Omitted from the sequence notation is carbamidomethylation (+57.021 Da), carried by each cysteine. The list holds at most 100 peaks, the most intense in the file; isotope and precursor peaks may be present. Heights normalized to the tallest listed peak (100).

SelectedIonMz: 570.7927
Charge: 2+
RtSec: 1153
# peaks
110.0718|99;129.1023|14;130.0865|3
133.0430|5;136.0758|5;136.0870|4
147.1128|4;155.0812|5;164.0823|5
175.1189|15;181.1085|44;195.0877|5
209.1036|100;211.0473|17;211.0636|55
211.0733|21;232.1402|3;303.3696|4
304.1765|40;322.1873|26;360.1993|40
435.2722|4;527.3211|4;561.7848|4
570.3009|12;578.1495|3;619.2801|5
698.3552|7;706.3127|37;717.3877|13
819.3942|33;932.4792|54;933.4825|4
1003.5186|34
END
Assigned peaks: y1 +R 175.1189 | y2 +G 232.1402 | y3 +Q 360.1993 | y6 +GSD 619.2801 | y7 +S 706.3127 | y8 +I 819.3942 | y9 +L 932.4792 | y10 +A 1003.5186 | b2 +HA 209.1036 | b3 +L 322.1873 | b4 +I 435.2722 | b3-H2O 304.1765 | a2 181.1085 | parent-H2O²⁺ 561.7848 | Imm-H 110.0718 | y9 13C 933.4825
Putative IDs:
- HALISGSDQGR (confidence 99%)
Calculated monoisotopic mass: 1139.5683 Da
Precursor mass error: +2.2 ppm
Explained intensity: 75%
Bonds covered: 8 of 10
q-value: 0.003
Observed mass: 1139.571 Da
Order taken from the database: G6-D8

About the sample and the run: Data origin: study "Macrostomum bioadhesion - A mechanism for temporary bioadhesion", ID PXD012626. The sample comes from Macrostomum lignano. Sample conditions: strain: DV1; material: tail tissue; extract: deglycosylated. Proteins were proteolysed with trypsin. Mass spectrometer: Q Exactive. Fragmentation method: HCD.